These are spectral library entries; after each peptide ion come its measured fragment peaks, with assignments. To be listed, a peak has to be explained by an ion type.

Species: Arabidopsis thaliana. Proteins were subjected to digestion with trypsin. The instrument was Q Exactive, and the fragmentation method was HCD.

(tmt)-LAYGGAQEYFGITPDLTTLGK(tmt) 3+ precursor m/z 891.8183
* m/z:120.080 ab:46.5 assignment:imm. F
* m/z:136.075 ab:100.0 assignment:imm. Y
* m/z:230.169 ab:81.7 assignment:cleaved tag
* m/z:272.161 ab:10.7 assignment:internal GIT
* m/z:314.132 ab:11.3 assignment:internal TPD
* m/z:326.173 ab:11.4 assignment:internal PDL
* m/z:343.255 ab:24.1 assignment:b1+
* m/z:376.276 ab:42.7 assignment:y1+
* m/z:414.288 ab:23.9 assignment:b2+
* m/z:433.295 ab:93.4 assignment:y2+
* m/z:546.377 ab:18.9 assignment:y3+
* m/z:647.427 ab:27.7 assignment:y4+
* m/z:691.401 ab:26.4 assignment:b5+
* m/z:748.473 ab:24.9 assignment:y5+
* m/z:762.436 ab:29.3 assignment:b6+
* m/z:1019.536 ab:34.0 assignment:b8+
* m/z:1020.539 ab:66.0 assignment:y17++
* m/z:1073.644 ab:13.3 assignment:y8+
Match confidence: 0.99